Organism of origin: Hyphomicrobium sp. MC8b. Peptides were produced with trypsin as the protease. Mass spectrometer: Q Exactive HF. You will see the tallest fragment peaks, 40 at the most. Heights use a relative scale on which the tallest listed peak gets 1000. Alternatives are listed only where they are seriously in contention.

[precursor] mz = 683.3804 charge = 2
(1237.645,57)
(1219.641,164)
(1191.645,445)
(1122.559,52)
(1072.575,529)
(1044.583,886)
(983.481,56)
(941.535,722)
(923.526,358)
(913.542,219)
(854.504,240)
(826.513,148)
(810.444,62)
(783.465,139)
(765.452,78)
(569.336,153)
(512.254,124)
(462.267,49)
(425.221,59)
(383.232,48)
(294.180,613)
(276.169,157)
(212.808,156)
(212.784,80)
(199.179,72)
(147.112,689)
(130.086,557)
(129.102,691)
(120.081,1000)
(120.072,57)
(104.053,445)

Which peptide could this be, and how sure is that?
IIRGELTASMFK
Confidence: very high

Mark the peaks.
immonium F 120.081, a(10) 1044.583, b(9) 941.535, y(1)-H2O 129.102, y(1) 147.112, y(2) 294.180, y(1)-NH3 130.086, b(10) 1072.575, immonium M 104.053, a(11) 1191.645, b(9)-H2O 923.526, b(8) 854.504, a(9) 913.542, b(11) 1219.641, y(2)-H2O 276.169, b(5) 569.336, a(8) 826.513, b(7) 783.465, y(4) 512.254, b(7)-H2O 765.452, a(2) 199.179, y(3) 425.221, y(9) 983.481, y(10)-NH3 1122.559, b(9)-H2O²⁺ 462.267, b(7)-H2O²⁺ 383.232

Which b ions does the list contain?
b5, b7, b8, b9, b10 and b11.

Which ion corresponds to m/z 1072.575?
The peak at m/z 1072.575 is b(10): the first 10 residues (IIRGELTASM), charge 1+.